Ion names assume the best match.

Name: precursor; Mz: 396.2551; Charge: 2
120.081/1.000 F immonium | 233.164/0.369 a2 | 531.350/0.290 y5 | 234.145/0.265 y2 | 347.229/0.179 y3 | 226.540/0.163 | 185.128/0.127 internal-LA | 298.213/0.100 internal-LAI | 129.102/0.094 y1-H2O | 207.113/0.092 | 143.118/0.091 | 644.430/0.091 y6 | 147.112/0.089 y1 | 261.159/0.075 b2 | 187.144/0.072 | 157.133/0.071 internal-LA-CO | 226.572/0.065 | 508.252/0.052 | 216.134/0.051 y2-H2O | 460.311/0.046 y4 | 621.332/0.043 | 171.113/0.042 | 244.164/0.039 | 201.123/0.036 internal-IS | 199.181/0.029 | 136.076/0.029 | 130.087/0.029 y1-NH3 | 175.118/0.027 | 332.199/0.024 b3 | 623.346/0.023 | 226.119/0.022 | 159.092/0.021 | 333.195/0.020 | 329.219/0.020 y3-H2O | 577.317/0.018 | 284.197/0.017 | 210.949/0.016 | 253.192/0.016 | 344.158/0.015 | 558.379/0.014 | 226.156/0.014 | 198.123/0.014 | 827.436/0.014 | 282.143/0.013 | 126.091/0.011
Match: FLAIISK 0.60; alternatively FIAIISK 0.35
Mass alone cannot separate the I and L versions.

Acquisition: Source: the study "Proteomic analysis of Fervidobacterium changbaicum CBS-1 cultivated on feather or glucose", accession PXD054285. The material is from Fervidobacterium changbaicum. The sample was digested using trypsin. Tandem mass spectra were obtained on Orbitrap Exploris 480.